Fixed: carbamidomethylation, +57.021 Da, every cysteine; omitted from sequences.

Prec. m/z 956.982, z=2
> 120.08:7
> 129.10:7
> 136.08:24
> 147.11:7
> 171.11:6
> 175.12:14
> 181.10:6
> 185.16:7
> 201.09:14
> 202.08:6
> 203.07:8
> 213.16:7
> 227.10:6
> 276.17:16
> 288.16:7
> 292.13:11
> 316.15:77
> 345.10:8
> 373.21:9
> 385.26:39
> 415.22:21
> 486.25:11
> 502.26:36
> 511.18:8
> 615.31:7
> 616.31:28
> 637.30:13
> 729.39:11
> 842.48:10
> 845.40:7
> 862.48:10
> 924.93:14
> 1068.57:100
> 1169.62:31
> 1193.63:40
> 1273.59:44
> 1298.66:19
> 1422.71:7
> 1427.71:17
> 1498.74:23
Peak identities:
175.12: y1 +R
276.17: y2 +T
502.26: y4 +PE
616.31: y5 +N
729.39: y6 +L
842.48: y7 +L
1068.57: y9 +PE
1169.62: y10 +T
1298.66: y11 +E
1427.71: y12 +E
1498.74: y13 +A
203.07: b2 +SD
316.15: b3 +L
415.22: b4 +V
486.25: b5 +A
845.40: b8 +EET
288.16: a3
171.11: internal VA
185.16: internal LV-CO
201.09: internal AE
213.16: internal LV
227.10: internal PE
Possible identities:
1) SDLVAEETPELLNPETR	almost certain
Modifications: none
Calculated monoisotopic mass: 1911.9426 Da
Share of listed intensity explained: 64%
Bond coverage: 13 of 16
Protein: Zinc transporter ZIP4 (Slc39a4, Q78IQ7)
Location: 484-500
Species: Mus musculus

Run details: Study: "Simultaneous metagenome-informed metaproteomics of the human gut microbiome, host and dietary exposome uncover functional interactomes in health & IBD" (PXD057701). Species listed for the study: Homo sapiens and Mus musculus. Protease: trypsin. The experiment used HCD for fragmentation.